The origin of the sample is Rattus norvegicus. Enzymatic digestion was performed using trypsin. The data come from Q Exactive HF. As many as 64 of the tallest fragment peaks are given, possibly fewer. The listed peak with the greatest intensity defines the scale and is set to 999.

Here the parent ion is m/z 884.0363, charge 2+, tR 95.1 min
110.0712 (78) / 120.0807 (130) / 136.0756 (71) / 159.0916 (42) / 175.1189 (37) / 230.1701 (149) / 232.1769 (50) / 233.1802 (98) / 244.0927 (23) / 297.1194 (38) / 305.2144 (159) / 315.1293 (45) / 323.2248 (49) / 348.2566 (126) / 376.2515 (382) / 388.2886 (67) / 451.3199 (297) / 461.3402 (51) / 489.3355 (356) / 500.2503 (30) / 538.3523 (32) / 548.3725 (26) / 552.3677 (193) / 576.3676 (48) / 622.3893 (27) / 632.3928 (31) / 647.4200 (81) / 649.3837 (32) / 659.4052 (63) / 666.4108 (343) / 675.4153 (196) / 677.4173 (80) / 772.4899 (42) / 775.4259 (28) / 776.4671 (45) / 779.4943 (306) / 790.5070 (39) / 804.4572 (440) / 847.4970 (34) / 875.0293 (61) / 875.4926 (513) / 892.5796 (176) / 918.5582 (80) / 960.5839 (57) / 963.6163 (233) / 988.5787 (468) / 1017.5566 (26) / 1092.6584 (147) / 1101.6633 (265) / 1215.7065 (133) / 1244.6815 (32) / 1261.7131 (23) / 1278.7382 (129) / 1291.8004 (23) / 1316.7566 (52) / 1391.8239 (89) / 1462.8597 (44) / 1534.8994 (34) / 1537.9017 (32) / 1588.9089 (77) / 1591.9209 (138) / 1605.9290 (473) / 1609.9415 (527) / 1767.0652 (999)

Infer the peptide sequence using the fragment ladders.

With m/z 884.0363 and charge 2+, the precursor has a neutral mass of 1766.058 Da.

Beginning at water plus a proton (19.018), read the y ions from the C-terminus:
y1 451.3199: +432.3021 = K(+304.21)
y2 552.3677: +101.0478 = T
y3 666.4108: +114.0431 = N
y4 779.4943: +113.0835 = L/I
y5 892.5796: +113.0853 = L/I
y6 963.6163: +71.0367 = A
y7 1092.6584: +129.0421 = E
y8 1278.7382: +186.0798 = W
y9 1391.8239: +113.0857 = L/I
From the last y ion to the whole peptide (MH+): 375.24 = A with the terminal +304.21

b series read N-terminus first; origin at a proton (1.007):
b1 376.2515: +375.2442 = A with the terminal +304.21
b2 489.3355: +113.0840 = L/I
b3 675.4153: +186.0798 = W
b4 804.4572: +129.0419 = E
b5 875.4926: +71.0354 = A
b6 988.5787: +113.0861 = L/I
b7 1101.6633: +113.0846 = L/I
b8 1215.7065: +114.0432 = N
b9 1316.7566: +101.0501 = T
MH+ minus water minus the last b ion: 432.30 = K(+304.21)

Matched to (+304.21)-ALWEALLNTK(+304.21), 1766.059 Da calc. These steps cannot tell L from I.

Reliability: high, 99%
Fragment matches:
* 451.3199 = y1+
* 552.3677 = y2+
* 666.4108 = y3+
* 779.4943 = y4+
* 892.5796 = y5+
* 963.6163 = y6+
* 1092.6584 = y7+
* 1278.7382 = y8+
* 1391.8239 = y9+
* 376.2515 = b1+
* 489.3355 = b2+
* 675.4153 = b3+
* 804.4572 = b4+
* 875.4926 = b5+
* 988.5787 = b6+
* 1101.6633 = b7+
* 1215.7065 = b8+
* 1316.7566 = b9+
* 649.3837 = y3-NH3+
* 1261.7131 = y8-NH3+
* 348.2566 = a1+
* 461.3402 = a2+
* 647.4200 = a3+
* 776.4671 = a4+
* 847.4970 = a5+
* 960.5839 = a6+
* 875.0293 = p-H2O++
* 1767.0652 = p+
* 500.2503 = int. LWEA
* 159.0916 = imm W
* 305.2144 = whole tag